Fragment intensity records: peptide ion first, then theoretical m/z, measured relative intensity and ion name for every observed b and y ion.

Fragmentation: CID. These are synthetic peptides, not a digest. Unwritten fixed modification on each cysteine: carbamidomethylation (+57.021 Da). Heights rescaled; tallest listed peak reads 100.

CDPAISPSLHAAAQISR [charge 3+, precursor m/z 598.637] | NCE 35
175.119 1 "y(1)", 188.121 1 "y(3)++", 252.150 1 "y(4)++", 262.151 1 "y(2)", 276.065 13 "b(2)"
287.669 1 "y(5)++", 323.188 1 "y(6)++", 373.118 1 "b(3)", 375.235 1 "y(3)", 427.236 2 "y(8)++"
444.155 2 "b(4)", 483.778 1 "y(9)++", 503.294 1 "y(4)", 527.294 1 "y(10)++", 539.753 1 "b(10)++"
557.239 7 "b(5)", 574.331 1 "y(5)", 575.271 1 "b(11)++", 575.820 6 "y(11)++", 610.790 1 "b(12)++"
619.336 16 "y(12)++", 644.271 1 "b(6)", 645.368 2 "y(6)", 646.309 1 "b(13)++", 675.878 8 "y(13)++"
710.338 1 "b(14)++", 711.397 2 "y(14)++", 716.405 1 "y(7)", 741.324 1 "b(7)", 759.923 100 "y(15)++"
810.396 1 "b(16)++", 817.436 1 "y(16)++", 853.464 1 "y(8)", 966.548 1 "y(9)", 1053.580 1 "y(10)"
1149.536 1 "b(11)", 1150.633 1 "y(11)", 1237.665 1 "y(12)"

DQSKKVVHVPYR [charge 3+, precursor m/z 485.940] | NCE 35
175.119 4 "y(1)", 218.121 1 "y(3)++", 230.114 1 "b(4)++", 244.093 10 "b(2)", 267.655 2 "y(4)++"
294.161 1 "b(5)++", 331.125 2 "b(3)", 336.185 21 "y(5)++", 338.182 2 "y(2)", 343.695 1 "b(6)++"
385.719 5 "y(6)++", 393.229 2 "b(7)++", 435.235 100 "y(3)", 435.253 100 "y(7)++", 459.220 7 "b(4)"
461.759 24 "b(8)++", 499.301 11 "y(8)++", 511.293 32 "b(9)++", 534.303 36 "y(4)", 559.819 1 "b(10)++"
563.348 11 "y(9)++", 587.315 1 "b(5)", 606.864 57 "y(10)++", 641.351 4 "b(11)++", 670.893 1 "y(11)++"
671.362 14 "y(5)", 686.383 2 "b(6)", 770.431 3 "y(6)", 785.452 6 "b(7)", 869.499 2 "y(7)"
922.510 1 "b(8)", 997.594 1 "y(8)", 1021.579 1 "b(9)", 1125.689 1 "y(9)"

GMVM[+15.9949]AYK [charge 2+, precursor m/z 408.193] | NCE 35
147.113 7 "y(1)", 189.069 26 "b(2)", 288.138 7 "b(3)", 310.176 13 "y(2)", 314.162 30 "y(5)++"
379.682 8 "y(6)++", 381.213 16 "y(3)", 435.173 4 "b(4)", 506.210 10 "b(5)", 528.249 29 "y(4)"
627.317 100 "y(5)", 669.273 17 "b(6)", 758.358 1 "y(6)"

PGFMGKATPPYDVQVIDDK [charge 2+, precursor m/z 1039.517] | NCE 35
302.150 2 "b(3)", 377.167 3 "y(3)", 433.190 3 "b(4)", 444.226 1 "b(9)++", 490.212 8 "b(5)"
490.251 8 "y(4)", 574.284 2 "b(11)++", 589.319 4 "y(5)", 596.298 1 "y(10)++", 618.307 16 "b(6)"
681.332 1 "b(13)++", 689.344 10 "b(7)", 695.348 1 "y(12)++", 717.378 4 "y(6)", 745.361 3 "b(14)++"
790.392 56 "b(8)", 794.895 7 "b(15)++", 794.914 7 "y(14)++", 816.446 19 "y(7)", 823.425 4 "y(15)++"
851.437 3 "b(16)++", 887.444 4 "b(9)", 888.945 2 "y(16)++", 908.951 14 "b(17)++", 931.473 4 "y(8)"
962.480 3 "y(17)++", 966.464 21 "b(18)++", 984.497 1 "b(10)", 990.990 2 "y(18)++", 1094.536 2 "y(9)"
1147.560 6 "b(11)", 1191.589 6 "y(10)", 1262.587 16 "b(12)", 1288.642 100 "y(11)", 1361.656 6 "b(13)"
1389.690 24 "y(12)", 1460.727 16 "y(13)", 1489.714 6 "b(14)", 1588.783 8 "b(15)", 1588.822 8 "y(14)"
1645.843 3 "y(15)", 1701.867 6 "b(16)", 1776.884 1 "y(16)", 1816.894 6 "b(17)", 1931.921 1 "b(18)"

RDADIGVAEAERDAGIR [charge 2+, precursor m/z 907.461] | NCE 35
272.135 4 "b(2)", 288.203 1 "y(2)", 343.172 2 "b(3)", 345.224 1 "y(3)", 416.262 27 "y(4)"
444.238 1 "y(8)++", 458.199 35 "b(4)", 531.289 9 "y(5)", 544.278 1 "y(10)++", 571.283 1 "b(5)"
622.323 1 "y(12)++", 628.305 1 "b(6)", 642.321 1 "b(12)++", 678.865 10 "y(13)++", 687.390 7 "y(6)"
699.834 7 "b(13)++", 727.373 2 "b(7)", 735.353 1 "b(14)++", 736.379 1 "y(14)++", 763.863 2 "b(15)++"
771.897 13 "y(15)++", 798.410 3 "b(8)", 816.432 1 "y(7)", 820.405 50 "b(16)++", 829.411 100 "y(16)++"
887.469 9 "y(8)", 927.453 11 "b(9)", 998.490 2 "b(10)", 1016.512 1 "y(9)", 1087.549 1 "y(10)"
1127.533 16 "b(11)", 1186.617 1 "y(11)", 1243.639 2 "y(12)", 1283.634 6 "b(12)", 1356.723 36 "y(13)"
1398.661 18 "b(13)", 1469.698 1 "b(14)", 1471.750 1 "y(14)", 1526.719 1 "b(15)", 1542.787 11 "y(15)"
1639.803 3 "b(16)", 1657.814 1 "y(16)"

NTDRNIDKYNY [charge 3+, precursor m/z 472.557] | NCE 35
182.081 28 "y(1)", 216.098 13 "b(2)", 244.117 1 "b(4)++", 294.145 1 "y(4)++", 296.124 2 "y(2)"
301.138 2 "b(5)++", 331.125 1 "b(3)", 351.658 1 "y(5)++", 357.680 21 "b(6)++", 408.200 7 "y(6)++"
415.194 3 "b(7)++", 459.187 2 "y(3)", 465.222 1 "y(7)++", 479.241 1 "b(8)++", 487.226 1 "b(4)"
543.272 7 "y(8)++", 560.773 2 "b(9)++", 587.282 7 "y(4)", 600.786 100 "y(9)++", 601.269 52 "b(5)"
617.794 27 "b(10)++", 651.310 15 "y(10)++", 702.309 40 "y(5)", 714.353 1 "b(6)", 815.393 1 "y(6)"
829.380 1 "b(7)", 929.436 1 "y(7)", 957.475 1 "b(8)", 1085.537 1 "y(8)"

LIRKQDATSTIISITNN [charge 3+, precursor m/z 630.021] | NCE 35
227.175 1 "b(2)", 247.104 5 "y(2)", 256.189 1 "b(4)++", 320.219 1 "b(5)++", 348.151 11 "y(3)"
377.732 2 "b(6)++", 383.277 3 "b(3)", 413.251 2 "b(7)++", 461.235 3 "y(4)", 463.775 3 "b(8)++"
507.291 6 "b(9)++", 511.371 1 "b(4)", 548.267 29 "y(5)", 557.814 5 "b(10)++", 614.356 23 "b(11)++"
661.352 8 "y(6)", 670.898 99 "b(12)++", 714.414 18 "b(13)++", 753.394 3 "y(14)++", 754.457 2 "b(6)"
770.956 100 "b(14)++", 774.436 1 "y(7)", 821.480 65 "b(15)++", 825.494 1 "b(7)", 831.444 1 "y(15)++"
875.483 1 "y(8)", 878.502 87 "b(16)++", 887.987 1 "y(16)++", 926.542 1 "b(8)", 962.515 1 "y(9)"
1013.574 2 "b(9)", 1063.563 1 "y(10)", 1114.621 1 "b(10)", 1134.600 1 "y(11)", 1227.706 1 "b(11)"

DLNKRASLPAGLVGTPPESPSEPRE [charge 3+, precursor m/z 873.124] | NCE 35
304.162 1 "y(2)", 309.148 1 "y(5)++", 314.182 2 "b(5)++", 343.161 1 "b(3)", 349.701 1 "b(6)++"
393.217 1 "b(7)++", 401.190 29 "y(7)++", 401.214 29 "y(3)", 449.759 1 "b(8)++", 471.256 1 "b(4)"
498.285 2 "b(9)++", 514.238 4 "y(9)++", 530.257 3 "y(4)", 562.765 100 "y(10)++", 613.288 7 "y(11)++"
617.289 3 "y(5)", 618.857 14 "b(12)++", 627.357 2 "b(5)", 641.799 3 "y(12)++", 668.391 44 "b(13)++"
691.333 11 "y(13)++", 696.902 20 "b(14)++", 698.394 12 "b(6)", 714.342 19 "y(6)", 747.425 75 "b(15)++"
747.875 75 "y(14)++", 776.386 5 "y(15)++", 785.426 11 "b(7)", 795.952 11 "b(16)++", 801.374 17 "y(7)"
844.478 5 "b(17)++", 860.431 5 "y(17)++", 898.510 13 "b(8)", 908.999 7 "b(18)++", 916.973 1 "y(18)++"
930.416 5 "y(8)", 952.515 12 "b(19)++", 960.489 1 "y(19)++", 995.563 2 "b(9)", 996.008 2 "y(20)++"
1001.042 1 "b(20)++", 1027.469 26 "y(9)", 1044.558 1 "b(21)++", 1066.600 3 "b(10)", 1074.058 1 "y(21)++"
1109.079 41 "b(22)++", 1123.622 3 "b(11)", 1124.522 99 "y(10)", 1157.605 1 "b(23)++", 1195.127 1 "y(23)++"
1225.570 9 "y(11)", 1235.656 1 "b(24)++", 1236.706 7 "b(12)", 1251.669 1 "y(24)++", 1282.591 32 "y(12)"
1335.774 8 "b(13)", 1381.659 6 "y(13)", 1392.796 3 "b(14)", 1493.844 16 "b(15)", 1494.743 13 "y(14)"
1551.765 1 "y(15)", 1590.896 1 "b(16)"

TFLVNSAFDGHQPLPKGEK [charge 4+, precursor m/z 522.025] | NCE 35
147.113 1 "y(1)", 186.780 3 "y(5)+++", 224.474 1 "y(6)+++", 231.140 1 "y(4)++", 249.123 83 "b(2)"
276.155 1 "y(2)", 279.666 1 "y(5)++", 333.177 1 "y(3)", 336.208 1 "y(6)++", 345.198 1 "y(9)+++"
362.207 25 "b(3)", 364.205 6 "y(10)+++", 384.734 1 "y(7)++", 402.547 3 "y(11)+++", 448.764 1 "y(8)++"
451.570 8 "y(12)+++", 461.272 9 "y(4)", 461.276 9 "b(4)", 475.249 4 "y(13)+++", 504.260 12 "y(14)+++"
517.293 1 "y(9)++", 545.804 10 "y(10)++", 558.325 6 "y(5)", 603.317 19 "y(11)++", 603.981 19 "b(17)+++"
646.995 4 "b(18)+++", 662.014 24 "y(18)+++", 662.351 24 "b(6)", 671.409 1 "y(6)", 676.852 62 "y(12)++"
707.841 1 "b(13)++", 712.370 16 "y(13)++", 733.388 2 "b(7)", 755.886 27 "y(14)++", 764.383 1 "b(14)++"
768.461 4 "y(7)", 812.908 100 "y(15)++", 812.910 100 "b(15)++", 862.442 8 "y(16)++", 880.456 1 "b(8)"
896.520 1 "y(8)", 905.468 1 "b(17)++", 918.984 1 "y(17)++", 995.483 1 "b(9)", 1090.600 1 "y(10)"

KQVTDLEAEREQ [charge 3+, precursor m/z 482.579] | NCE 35
147.076 4 "y(1)", 229.142 1 "b(4)++", 257.161 1 "b(2)", 276.119 6 "y(2)", 281.135 4 "y(4)++"
286.656 1 "b(5)++", 316.654 91 "y(5)++", 343.198 18 "b(6)++", 356.229 9 "b(3)", 381.175 21 "y(6)++"
407.719 77 "b(7)++", 432.220 34 "y(3)", 437.717 7 "y(7)++", 443.237 48 "b(8)++", 457.277 4 "b(4)"
495.230 1 "y(8)++", 507.759 18 "b(9)++", 545.754 4 "y(9)++", 561.263 76 "y(4)", 572.304 28 "b(5)"
585.809 29 "b(10)++", 595.288 1 "y(10)++", 632.300 100 "y(5)", 650.331 44 "b(11)++", 659.318 6 "y(11)++"
685.388 40 "b(6)", 761.342 13 "y(6)", 814.430 46 "b(7)", 874.427 1 "y(7)", 885.468 4 "b(8)"
989.453 1 "y(8)", 1090.501 1 "y(9)"

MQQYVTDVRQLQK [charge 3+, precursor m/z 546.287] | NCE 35
260.106 15 "b(2)", 275.171 8 "y(2)", 386.245 33 "y(6)++", 388.165 14 "b(3)", 388.255 14 "y(3)"
443.759 14 "y(7)++", 494.283 13 "y(8)++", 516.314 12 "y(4)", 551.228 1 "b(4)", 561.274 1 "b(9)++"
625.303 31 "b(10)++", 625.349 31 "y(10)++", 681.845 4 "b(11)++", 689.378 100 "y(11)++", 745.875 2 "b(12)++"
751.344 2 "b(6)", 753.407 26 "y(12)++", 771.484 1 "y(6)", 866.371 9 "b(7)", 886.510 24 "y(7)"
965.440 1 "b(8)", 1086.627 1 "y(9)"